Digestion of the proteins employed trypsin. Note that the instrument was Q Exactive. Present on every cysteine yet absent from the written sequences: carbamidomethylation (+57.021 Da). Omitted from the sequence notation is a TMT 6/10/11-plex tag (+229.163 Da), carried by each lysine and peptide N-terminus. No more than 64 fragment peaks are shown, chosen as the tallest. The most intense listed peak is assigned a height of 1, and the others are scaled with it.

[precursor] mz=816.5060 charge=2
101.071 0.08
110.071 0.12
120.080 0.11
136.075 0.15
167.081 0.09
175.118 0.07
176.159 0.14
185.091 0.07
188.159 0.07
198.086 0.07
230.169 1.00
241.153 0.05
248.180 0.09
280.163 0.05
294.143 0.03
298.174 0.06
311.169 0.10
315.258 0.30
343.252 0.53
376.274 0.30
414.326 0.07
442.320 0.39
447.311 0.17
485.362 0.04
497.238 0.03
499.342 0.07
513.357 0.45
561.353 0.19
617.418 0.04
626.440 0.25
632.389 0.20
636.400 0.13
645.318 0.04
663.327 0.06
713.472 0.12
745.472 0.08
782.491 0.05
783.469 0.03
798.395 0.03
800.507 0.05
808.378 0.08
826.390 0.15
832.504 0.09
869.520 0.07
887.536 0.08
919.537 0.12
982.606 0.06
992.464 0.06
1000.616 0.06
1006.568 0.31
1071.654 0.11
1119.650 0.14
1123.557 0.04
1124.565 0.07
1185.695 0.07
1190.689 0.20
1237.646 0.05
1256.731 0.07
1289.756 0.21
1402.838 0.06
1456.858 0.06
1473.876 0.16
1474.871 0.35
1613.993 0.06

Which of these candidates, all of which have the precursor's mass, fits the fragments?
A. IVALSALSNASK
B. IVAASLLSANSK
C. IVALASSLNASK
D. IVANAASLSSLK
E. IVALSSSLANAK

Answer E: IVALSSSLANAK.

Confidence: confident
Marked peaks: y1 at 376.274; y2 at 447.311; y3 at 561.353; y4 at 632.389; y5 at 745.472; y6 at 832.504; y7 at 919.537; y8 at 1006.568; y9 at 1119.650; y10 at 1190.689; y11 at 1289.756; b1 at 343.252; b2 at 442.320; b3 at 513.357; b4 at 626.440; b5 at 713.472; b6 at 800.507; b7 at 887.536; b8 at 1000.616; b9 at 1071.654; b10 at 1185.695; b11 at 1256.731; b6-H2O at 782.491; b7-H2O at 869.520; b8-H2O at 982.606; a1 at 315.258; a2 at 414.326; a3 at 485.362; whole tag at 230.169